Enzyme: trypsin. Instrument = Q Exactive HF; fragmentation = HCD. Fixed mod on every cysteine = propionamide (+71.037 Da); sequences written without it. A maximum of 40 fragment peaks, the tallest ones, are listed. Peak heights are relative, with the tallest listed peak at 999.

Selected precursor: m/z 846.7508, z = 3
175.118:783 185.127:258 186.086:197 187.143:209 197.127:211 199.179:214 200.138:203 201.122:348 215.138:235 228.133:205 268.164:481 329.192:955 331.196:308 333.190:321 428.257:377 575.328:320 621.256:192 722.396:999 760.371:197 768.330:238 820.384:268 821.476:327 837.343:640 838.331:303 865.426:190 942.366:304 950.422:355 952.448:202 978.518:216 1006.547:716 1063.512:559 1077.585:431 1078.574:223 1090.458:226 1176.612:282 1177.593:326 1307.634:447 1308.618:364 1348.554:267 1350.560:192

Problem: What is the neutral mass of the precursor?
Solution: Neutral mass = 3 × (m/z − 1.00728) = 2537.231 Da.

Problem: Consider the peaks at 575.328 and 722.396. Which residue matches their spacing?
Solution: Gap: 147.068 | Match: phenylalanine (F) | Residue mass: 147.068

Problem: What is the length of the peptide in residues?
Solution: Residue count: 22.

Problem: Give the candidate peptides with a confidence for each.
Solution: DRYDAFCFTSALAGQVFFVPGR
Est. probability: 0.99

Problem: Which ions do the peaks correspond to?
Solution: 175.118 -> y1, 329.192 -> y3, 428.257 -> y4, 575.328 -> y5, 722.396 -> y6, 821.476 -> y7, 1006.547 -> y9, 1077.585 -> y10, 621.256 -> b5, 768.330 -> b6, 942.366 -> b7, 1348.554 -> b11, 185.127 -> AL internal, 186.086 -> GQ internal, 197.127 -> VP internal, 200.138 -> QV-28 internal, 228.133 -> QV internal

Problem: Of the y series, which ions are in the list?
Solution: y1, y3, y4, y5, y6, y7, y9 and y10.

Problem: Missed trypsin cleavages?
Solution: Yes; the enzyme missed 1, after R2.

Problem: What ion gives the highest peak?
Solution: m/z 722.396 is identified as y6, representing the last 6 residues (FFVPGR), charge 1+.

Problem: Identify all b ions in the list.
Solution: b5, b6, b7 and b11.